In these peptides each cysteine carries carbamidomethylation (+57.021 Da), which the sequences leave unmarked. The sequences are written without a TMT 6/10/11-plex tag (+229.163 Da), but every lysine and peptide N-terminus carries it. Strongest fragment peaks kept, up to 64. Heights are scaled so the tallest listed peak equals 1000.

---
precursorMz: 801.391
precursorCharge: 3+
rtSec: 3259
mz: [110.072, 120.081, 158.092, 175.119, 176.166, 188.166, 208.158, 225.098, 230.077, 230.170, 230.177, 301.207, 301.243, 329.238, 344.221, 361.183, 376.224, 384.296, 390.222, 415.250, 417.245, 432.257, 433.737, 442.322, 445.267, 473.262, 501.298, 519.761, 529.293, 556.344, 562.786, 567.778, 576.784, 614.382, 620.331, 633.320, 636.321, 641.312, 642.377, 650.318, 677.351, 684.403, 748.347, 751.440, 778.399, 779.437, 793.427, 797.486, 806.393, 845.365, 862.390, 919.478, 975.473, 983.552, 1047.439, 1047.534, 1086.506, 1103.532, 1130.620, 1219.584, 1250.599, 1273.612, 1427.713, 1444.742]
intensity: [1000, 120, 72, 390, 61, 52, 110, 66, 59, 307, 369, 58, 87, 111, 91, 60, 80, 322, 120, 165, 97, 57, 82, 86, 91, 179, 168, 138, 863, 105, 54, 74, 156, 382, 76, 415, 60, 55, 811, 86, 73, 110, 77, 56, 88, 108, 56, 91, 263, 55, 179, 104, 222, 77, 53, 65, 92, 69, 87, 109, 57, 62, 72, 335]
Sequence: ANNLHSGDNFQLNDSEIER (99%)
Theoretical neutral mass: 2401.1461 Da | Bonds covered: 15 of 18 | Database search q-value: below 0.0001 | From protein: Oxysterol-binding protein-related protein 8 (OSBPL8, Q9BZF1) | Location: 300-318 | Species: Homo sapiens
Marked peaks: 175.119 y1, 417.245 y3, 633.320 y5, 748.347 y6, 862.390 y7, 975.473 y8, 1103.532 y9, 1250.599 y10, 301.207 b1, 415.250 b2, 529.293 b3, 642.377 b4, 779.437 b5, 390.222 b5^2, 433.737 b6^2, 519.761 b8^2, 576.784 b9^2, 650.318 b10^2, 158.092 y1-NH3, 845.365 y7-NH3, 1086.506 y9-NH3, 567.778 b9-H2O^2, 641.312 b10-H2O^2, 501.298 a3, 614.382 a4, 751.440 a5, 225.098 int(HS), 230.077 int(DN), 110.072 imm H, 120.081 imm F, 230.170 cleaved tag

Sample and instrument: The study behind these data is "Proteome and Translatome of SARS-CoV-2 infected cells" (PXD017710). Organism(s): Homo sapiens. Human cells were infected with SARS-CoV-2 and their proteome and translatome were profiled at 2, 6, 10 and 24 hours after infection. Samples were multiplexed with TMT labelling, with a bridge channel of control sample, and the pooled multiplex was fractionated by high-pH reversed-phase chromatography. Conditions of this sample: run type: fraction series; material: cells; fraction: 2. Enzymatic digestion was performed using trypsin. Instrument: Q Exactive HF; fragmentation: HCD.